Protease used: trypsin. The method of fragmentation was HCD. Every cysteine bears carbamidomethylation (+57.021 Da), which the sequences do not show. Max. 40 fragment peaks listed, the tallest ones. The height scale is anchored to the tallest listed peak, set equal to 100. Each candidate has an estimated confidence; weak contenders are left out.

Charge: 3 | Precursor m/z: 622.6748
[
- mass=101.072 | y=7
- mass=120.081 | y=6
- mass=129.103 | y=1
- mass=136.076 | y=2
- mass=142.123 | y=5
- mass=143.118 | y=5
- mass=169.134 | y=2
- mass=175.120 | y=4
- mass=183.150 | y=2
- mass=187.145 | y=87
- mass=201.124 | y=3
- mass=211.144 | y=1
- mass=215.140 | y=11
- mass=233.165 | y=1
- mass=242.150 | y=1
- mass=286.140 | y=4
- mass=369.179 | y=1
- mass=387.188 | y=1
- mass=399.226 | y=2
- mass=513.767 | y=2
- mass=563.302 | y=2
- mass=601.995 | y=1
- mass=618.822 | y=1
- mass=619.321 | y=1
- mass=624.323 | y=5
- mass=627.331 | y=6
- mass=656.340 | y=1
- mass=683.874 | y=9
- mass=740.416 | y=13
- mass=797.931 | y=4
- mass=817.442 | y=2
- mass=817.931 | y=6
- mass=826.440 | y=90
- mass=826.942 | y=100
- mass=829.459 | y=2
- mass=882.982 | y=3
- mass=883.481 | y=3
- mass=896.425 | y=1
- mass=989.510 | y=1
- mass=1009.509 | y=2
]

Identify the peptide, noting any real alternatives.
TIGDLLQVLQEMGHRR (firm, 99%)

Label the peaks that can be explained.
* 826.94 = y14++ 13C
* 826.44 = y14++
* 187.15 = a2+
* 740.42 = y12++
* 215.14 = b2+
* 683.87 = y11++
* 101.07 = imm Q
* 627.33 = y10++
* 817.93 = y14-NH3++
* 175.12 = y1+
* 797.93 = y13++
* 286.14 = int. IGD
* 883.48 = y15++ 13C
* 882.98 = y15++
* 563.30 = y9++
* 817.44 = y14-H2O++
* 513.77 = y8++
* 1009.51 = y8-NH3+
* 399.23 = int. IGDL
* 387.19 = b4+
* 619.32 = y10-NH3++ 13C
* 656.34 = y5+
* 242.15 = int. LQ
* 618.82 = y10-NH3++
* 896.43 = y7-NH3+
* 369.18 = b4-H2O+

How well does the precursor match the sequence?
m/z (calc) = 622.6720; error = +4.5 ppm.

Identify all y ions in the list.
y1, y5, y8, y9, y10, y11, y12, y13, y14 and y15.

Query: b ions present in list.
b2 and b4.